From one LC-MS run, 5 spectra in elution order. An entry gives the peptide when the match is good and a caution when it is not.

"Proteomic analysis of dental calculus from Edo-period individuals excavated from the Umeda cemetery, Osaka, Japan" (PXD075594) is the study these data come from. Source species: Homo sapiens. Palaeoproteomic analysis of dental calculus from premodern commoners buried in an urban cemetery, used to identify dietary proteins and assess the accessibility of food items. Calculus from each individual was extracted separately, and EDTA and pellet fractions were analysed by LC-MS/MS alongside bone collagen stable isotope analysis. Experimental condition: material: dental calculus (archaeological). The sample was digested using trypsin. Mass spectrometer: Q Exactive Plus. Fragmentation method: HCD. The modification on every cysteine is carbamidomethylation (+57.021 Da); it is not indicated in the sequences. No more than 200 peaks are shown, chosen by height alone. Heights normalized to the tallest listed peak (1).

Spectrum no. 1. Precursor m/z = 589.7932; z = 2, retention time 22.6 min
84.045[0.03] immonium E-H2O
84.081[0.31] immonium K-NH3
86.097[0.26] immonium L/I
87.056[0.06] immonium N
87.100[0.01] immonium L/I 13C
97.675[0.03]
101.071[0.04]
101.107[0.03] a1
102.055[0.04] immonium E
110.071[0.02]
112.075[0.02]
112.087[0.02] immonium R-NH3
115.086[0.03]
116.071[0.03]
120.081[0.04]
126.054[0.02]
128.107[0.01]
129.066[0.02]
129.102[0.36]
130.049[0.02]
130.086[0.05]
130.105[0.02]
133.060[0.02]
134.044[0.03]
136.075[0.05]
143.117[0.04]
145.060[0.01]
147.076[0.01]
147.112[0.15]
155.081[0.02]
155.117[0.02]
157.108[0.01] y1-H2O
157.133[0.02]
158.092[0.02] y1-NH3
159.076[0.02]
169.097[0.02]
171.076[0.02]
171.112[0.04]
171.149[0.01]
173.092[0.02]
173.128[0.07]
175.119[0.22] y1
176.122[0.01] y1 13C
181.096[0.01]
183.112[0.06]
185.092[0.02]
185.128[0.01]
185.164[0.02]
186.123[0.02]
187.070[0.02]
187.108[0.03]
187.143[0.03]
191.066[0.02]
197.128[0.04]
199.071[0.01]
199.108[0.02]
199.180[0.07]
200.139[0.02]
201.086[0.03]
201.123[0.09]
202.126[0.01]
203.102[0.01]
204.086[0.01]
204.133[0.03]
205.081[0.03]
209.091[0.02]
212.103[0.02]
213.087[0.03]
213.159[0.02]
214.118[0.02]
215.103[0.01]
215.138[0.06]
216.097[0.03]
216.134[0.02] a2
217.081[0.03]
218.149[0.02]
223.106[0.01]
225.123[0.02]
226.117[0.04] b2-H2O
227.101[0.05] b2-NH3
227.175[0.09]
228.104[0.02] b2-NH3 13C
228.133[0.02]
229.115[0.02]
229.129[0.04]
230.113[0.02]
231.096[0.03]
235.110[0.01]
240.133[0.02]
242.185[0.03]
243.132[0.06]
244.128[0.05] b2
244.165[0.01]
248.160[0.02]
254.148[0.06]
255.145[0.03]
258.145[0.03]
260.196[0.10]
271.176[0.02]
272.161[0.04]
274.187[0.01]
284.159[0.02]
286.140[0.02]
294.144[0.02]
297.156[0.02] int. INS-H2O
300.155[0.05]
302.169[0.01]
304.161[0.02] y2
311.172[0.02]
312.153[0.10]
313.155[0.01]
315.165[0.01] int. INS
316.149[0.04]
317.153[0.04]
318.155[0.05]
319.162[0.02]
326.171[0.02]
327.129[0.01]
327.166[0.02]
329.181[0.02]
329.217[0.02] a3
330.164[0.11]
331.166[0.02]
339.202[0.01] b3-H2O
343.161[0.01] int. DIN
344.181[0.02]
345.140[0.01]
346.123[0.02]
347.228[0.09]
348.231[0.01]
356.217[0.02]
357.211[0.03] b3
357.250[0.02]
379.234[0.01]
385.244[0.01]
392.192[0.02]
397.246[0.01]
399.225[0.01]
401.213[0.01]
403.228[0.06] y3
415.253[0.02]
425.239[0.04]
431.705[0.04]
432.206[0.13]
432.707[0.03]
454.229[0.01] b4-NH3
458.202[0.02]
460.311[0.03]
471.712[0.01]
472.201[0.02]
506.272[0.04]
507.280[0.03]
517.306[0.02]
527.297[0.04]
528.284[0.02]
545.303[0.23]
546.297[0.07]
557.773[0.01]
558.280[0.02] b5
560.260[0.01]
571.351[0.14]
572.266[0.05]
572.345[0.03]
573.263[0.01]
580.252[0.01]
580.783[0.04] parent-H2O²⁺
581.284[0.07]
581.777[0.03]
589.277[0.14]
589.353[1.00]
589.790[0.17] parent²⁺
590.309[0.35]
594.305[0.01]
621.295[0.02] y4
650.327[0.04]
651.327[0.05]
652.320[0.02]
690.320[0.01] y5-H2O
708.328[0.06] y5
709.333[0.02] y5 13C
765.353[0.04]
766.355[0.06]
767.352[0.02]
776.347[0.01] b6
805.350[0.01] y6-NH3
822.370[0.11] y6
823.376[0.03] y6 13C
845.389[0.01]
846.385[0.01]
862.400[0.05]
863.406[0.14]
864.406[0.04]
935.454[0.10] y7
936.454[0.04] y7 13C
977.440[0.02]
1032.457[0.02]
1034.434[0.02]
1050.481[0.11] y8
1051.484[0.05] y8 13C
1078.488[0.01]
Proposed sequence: KDINSW[Dioxidation]VER - 0.90

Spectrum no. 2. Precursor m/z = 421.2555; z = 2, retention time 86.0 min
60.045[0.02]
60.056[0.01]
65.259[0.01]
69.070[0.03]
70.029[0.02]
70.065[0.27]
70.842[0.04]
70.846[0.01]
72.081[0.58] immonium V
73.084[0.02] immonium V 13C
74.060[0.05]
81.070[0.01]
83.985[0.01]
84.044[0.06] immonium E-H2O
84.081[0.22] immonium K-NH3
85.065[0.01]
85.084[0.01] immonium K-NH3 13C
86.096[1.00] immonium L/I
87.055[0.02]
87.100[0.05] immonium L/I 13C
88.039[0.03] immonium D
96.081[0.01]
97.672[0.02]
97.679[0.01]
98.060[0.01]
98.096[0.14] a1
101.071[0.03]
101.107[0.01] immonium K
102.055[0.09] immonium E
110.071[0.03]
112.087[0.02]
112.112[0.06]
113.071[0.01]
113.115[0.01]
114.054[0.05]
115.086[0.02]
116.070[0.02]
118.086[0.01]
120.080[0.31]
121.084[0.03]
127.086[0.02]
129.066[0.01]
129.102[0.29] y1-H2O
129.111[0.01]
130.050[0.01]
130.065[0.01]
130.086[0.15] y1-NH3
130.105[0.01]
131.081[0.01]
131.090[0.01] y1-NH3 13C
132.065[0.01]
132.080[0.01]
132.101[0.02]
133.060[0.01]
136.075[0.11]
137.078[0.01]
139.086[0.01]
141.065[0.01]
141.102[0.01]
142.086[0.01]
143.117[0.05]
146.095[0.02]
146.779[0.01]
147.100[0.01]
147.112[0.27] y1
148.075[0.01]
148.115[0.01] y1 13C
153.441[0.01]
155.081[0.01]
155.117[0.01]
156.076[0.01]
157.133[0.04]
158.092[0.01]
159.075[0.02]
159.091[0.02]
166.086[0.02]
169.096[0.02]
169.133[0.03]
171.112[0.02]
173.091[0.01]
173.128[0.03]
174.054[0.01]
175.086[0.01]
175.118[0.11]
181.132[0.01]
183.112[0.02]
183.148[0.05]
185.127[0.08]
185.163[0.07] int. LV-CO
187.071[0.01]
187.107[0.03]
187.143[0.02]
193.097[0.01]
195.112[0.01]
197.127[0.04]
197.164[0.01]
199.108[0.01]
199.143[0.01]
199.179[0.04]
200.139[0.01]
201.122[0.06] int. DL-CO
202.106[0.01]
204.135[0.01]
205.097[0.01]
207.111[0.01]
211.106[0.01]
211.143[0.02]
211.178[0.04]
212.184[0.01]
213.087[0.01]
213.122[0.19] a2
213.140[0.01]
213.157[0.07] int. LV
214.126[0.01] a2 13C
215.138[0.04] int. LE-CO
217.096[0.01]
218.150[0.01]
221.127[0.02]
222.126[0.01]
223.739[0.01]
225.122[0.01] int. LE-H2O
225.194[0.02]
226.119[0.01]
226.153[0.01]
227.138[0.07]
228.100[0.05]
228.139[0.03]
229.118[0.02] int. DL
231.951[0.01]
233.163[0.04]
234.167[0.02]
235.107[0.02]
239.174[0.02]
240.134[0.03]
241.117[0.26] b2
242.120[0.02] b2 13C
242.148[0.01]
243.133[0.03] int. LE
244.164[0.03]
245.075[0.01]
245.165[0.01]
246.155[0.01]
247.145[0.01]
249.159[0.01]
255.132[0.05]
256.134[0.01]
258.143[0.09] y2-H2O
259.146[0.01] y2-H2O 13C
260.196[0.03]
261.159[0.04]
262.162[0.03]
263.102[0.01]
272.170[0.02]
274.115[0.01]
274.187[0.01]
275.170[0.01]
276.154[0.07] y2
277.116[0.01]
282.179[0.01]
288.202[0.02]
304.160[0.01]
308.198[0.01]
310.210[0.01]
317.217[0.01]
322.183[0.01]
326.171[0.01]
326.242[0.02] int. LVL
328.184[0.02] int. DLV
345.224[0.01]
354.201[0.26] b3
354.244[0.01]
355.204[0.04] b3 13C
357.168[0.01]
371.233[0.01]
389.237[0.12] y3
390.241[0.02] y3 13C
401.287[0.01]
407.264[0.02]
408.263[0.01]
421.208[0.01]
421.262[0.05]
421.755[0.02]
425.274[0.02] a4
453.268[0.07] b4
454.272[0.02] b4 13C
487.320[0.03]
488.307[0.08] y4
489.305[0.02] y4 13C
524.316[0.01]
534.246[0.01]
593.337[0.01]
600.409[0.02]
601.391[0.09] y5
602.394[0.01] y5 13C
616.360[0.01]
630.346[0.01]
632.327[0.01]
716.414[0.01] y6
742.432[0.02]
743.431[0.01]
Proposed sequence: [Delta:H(2)C(2)]-VDLVLEK - 0.90

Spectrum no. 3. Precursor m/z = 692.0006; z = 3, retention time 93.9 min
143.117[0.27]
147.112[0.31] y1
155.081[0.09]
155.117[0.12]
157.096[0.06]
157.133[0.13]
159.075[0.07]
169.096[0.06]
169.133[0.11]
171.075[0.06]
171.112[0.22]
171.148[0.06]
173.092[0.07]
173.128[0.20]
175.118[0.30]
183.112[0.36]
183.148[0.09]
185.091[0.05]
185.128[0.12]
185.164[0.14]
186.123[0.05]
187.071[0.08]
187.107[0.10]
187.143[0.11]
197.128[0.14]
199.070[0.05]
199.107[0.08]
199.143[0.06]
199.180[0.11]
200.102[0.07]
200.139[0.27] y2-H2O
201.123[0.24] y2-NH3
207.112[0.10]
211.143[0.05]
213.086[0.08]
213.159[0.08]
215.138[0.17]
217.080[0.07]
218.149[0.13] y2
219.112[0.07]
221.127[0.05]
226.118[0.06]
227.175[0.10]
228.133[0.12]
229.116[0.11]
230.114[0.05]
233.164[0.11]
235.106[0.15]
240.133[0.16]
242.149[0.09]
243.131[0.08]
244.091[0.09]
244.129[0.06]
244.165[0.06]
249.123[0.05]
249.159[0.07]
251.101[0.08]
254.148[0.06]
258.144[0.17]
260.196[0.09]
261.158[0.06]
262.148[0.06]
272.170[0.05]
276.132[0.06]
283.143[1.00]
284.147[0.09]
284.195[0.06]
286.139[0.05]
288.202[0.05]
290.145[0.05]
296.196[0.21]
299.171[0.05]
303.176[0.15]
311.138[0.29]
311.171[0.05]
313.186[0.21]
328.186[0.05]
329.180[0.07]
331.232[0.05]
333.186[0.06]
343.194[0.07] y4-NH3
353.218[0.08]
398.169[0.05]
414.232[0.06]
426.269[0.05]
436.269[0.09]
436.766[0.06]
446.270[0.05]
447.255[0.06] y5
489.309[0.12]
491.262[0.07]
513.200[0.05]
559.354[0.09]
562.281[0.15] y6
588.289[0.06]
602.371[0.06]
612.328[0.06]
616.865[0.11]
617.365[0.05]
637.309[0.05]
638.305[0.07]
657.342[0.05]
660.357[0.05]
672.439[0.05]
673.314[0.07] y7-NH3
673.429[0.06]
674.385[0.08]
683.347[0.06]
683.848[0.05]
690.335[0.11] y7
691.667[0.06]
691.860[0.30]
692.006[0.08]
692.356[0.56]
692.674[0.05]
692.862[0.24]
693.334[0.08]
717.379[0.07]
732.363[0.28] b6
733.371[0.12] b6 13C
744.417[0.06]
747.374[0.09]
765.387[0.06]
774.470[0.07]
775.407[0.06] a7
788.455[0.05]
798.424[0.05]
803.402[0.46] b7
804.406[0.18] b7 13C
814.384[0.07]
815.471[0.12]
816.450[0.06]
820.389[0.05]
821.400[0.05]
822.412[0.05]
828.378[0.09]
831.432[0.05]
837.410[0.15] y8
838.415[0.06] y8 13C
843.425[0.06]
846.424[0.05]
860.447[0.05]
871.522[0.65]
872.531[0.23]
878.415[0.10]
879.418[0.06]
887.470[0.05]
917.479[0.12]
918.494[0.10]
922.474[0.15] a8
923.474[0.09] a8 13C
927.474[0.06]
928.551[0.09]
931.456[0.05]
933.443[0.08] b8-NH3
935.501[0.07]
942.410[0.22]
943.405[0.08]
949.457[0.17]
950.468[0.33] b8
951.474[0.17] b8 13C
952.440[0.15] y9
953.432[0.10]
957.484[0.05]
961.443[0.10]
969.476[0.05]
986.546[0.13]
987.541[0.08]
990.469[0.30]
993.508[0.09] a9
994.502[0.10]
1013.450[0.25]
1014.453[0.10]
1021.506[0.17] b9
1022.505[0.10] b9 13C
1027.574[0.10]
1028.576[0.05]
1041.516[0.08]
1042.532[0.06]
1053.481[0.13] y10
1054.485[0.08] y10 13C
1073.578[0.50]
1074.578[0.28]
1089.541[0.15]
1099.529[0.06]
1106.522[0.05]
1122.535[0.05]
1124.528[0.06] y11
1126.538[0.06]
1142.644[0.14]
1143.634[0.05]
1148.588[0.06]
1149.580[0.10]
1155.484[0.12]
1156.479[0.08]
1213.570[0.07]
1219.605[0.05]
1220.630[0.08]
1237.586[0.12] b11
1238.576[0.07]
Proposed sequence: [Delta:H(2)C(2)]-RLYGSEAFATDFQDSAAAK - 0.65

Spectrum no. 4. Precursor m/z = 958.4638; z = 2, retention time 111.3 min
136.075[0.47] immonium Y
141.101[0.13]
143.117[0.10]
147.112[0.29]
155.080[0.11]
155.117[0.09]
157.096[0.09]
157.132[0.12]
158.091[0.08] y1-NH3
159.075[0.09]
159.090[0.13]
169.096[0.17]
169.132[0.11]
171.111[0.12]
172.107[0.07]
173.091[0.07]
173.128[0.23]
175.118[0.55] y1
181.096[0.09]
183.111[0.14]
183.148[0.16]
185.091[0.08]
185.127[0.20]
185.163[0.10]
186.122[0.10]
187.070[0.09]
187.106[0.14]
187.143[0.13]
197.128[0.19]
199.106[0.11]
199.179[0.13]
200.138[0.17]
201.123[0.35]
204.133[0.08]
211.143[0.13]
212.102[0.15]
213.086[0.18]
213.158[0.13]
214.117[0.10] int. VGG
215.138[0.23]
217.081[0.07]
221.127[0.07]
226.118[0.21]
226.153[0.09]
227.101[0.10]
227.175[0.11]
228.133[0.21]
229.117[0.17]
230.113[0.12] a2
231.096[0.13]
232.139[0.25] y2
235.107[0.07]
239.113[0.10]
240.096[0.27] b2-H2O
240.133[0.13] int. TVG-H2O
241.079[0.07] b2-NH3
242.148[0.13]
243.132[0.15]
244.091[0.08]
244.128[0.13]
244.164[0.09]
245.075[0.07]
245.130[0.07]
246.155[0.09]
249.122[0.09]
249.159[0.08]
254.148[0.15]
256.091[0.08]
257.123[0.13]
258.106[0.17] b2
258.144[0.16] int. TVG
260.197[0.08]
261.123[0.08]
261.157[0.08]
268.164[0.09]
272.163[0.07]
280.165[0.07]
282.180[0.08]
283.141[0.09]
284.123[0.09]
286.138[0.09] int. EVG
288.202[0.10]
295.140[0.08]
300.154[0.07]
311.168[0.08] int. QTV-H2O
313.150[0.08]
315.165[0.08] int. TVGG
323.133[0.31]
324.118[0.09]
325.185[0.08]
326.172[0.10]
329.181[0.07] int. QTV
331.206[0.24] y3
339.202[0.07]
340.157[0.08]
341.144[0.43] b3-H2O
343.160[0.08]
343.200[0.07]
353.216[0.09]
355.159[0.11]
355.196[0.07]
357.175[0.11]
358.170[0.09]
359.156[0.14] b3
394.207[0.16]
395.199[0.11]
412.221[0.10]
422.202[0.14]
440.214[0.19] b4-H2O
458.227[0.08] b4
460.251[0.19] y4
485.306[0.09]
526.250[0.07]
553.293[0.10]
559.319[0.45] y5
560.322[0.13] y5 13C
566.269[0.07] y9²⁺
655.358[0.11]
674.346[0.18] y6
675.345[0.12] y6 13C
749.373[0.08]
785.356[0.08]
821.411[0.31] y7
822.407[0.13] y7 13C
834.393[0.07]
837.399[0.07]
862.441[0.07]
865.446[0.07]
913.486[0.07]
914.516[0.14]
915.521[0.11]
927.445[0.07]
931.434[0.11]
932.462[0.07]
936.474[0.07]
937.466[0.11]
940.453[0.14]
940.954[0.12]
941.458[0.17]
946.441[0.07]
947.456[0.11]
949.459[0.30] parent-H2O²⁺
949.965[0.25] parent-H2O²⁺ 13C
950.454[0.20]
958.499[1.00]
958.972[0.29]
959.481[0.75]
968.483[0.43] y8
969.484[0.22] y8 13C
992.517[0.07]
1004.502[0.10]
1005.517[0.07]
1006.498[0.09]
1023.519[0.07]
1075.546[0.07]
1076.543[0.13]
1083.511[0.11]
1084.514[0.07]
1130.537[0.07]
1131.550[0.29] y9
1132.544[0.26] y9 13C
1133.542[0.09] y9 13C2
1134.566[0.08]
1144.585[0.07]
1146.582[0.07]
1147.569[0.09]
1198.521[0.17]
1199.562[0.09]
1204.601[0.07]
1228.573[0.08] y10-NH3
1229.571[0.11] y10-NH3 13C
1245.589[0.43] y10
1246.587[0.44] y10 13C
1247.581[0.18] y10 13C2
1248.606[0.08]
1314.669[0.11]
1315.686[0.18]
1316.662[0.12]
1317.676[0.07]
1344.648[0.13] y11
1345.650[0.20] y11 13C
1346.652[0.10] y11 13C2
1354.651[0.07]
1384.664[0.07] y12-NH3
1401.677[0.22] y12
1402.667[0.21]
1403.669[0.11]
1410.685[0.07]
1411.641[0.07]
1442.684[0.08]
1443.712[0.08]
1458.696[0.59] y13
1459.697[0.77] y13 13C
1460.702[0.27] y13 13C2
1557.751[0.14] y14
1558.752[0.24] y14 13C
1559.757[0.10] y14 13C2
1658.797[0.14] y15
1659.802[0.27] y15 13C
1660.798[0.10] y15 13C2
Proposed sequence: Q[Deamidated]QTVGGVNYFFDVEVGR - 0.95

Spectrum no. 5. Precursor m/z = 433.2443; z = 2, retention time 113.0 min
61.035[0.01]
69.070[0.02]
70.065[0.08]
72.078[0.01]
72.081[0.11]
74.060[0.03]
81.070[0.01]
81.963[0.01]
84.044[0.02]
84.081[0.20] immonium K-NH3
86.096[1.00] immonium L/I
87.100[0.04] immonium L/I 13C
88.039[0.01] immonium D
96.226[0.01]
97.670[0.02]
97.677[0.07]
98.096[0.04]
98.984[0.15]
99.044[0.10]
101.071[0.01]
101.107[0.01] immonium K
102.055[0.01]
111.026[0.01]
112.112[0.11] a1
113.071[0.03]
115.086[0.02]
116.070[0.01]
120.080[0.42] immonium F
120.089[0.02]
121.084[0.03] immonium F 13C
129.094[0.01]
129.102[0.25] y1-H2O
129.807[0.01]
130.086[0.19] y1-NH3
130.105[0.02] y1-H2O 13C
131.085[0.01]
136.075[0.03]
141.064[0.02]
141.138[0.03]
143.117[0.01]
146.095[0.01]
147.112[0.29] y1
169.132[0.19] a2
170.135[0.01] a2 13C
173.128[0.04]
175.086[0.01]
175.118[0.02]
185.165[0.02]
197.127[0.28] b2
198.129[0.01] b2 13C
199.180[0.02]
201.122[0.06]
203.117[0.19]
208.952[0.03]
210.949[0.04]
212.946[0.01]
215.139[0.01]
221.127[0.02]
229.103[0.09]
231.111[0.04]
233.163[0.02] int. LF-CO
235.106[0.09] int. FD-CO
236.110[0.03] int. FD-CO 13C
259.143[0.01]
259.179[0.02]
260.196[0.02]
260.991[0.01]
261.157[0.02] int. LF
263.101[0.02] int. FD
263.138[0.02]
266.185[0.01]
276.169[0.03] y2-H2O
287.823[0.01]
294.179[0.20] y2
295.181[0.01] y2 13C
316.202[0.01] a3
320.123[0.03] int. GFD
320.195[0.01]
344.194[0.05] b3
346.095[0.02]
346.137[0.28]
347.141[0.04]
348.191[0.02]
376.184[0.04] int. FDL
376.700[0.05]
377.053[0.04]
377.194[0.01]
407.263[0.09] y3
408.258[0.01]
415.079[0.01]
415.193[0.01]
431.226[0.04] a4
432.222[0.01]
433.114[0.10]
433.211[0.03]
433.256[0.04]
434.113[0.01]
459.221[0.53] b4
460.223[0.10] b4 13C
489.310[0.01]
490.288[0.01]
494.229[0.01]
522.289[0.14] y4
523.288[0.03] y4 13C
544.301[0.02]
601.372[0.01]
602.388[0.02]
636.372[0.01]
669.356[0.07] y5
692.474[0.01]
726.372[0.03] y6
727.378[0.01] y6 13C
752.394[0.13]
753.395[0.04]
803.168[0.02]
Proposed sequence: [Delta:H(2)C(2)]-LGFDLFK - 0.80